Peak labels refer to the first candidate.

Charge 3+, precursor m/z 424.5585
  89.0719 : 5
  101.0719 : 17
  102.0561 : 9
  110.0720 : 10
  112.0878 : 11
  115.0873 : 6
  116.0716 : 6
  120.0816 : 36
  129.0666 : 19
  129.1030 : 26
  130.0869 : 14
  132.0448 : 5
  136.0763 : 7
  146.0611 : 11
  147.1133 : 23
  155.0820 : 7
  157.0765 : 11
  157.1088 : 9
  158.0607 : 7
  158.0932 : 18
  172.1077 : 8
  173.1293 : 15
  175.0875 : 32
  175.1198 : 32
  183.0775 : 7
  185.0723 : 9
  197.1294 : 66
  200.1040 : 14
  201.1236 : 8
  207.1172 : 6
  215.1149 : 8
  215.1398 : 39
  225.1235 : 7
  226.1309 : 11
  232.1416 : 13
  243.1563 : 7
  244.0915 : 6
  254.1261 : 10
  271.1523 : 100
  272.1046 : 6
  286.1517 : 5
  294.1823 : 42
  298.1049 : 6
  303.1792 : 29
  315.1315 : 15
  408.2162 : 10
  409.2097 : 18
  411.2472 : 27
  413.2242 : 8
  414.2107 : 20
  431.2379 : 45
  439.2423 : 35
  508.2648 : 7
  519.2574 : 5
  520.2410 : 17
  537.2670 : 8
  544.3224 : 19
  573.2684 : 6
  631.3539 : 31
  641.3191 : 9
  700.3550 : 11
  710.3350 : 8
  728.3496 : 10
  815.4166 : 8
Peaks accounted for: y1 = 175.1198, y2 = 232.1416, y3 = 303.1792, y4 = 431.2379, y5 = 544.3224, y6 = 631.3539, b2 = 271.1523, b4 = 439.2423, b5 = 641.3191, b6 = 728.3496, y1-H2O = 157.1088, y1-NH3 = 158.0932, y2-NH3 = 215.1149, y3-NH3 = 286.1517, y4-H2O = 413.2242, y4-NH3 = 414.2107, y7-H2O = 815.4166, y7-H2O²⁺ = 408.2162, b2-NH3 = 254.1261, b6-H2O = 710.3350, a2 = 243.1563, a4 = 411.2472, a6 = 700.3550, Imm-Q = 101.0719, Imm-R-NH3 = 112.0878
Best match: RNPAW(ox)SLQAGR - 90%
PTMs: oxidation on W5; Chemical formula: C54H86N20O16; Calculated monoisotopic mass: 1270.6531 Da; Error: +0.5 ppm; Intensity explained: 47%; Bond coverage: 8 of 10; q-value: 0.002; Protein match: Heat shock protein 75 kDa, mitochondrial (TRAP1, Q12931); Protein positions: 47-57; Species: Homo sapiens

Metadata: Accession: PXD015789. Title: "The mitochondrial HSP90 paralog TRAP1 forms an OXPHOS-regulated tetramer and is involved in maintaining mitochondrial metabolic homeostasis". Source species: Homo sapiens. Sample conditions: strain: HEK293T; material: mitochondrial lysate pull-down; treatment: bait: TRAP1 wild type. The enzyme used for digestion was trypsin. Instrument used: Q Exactive. Fragmentation used: HCD.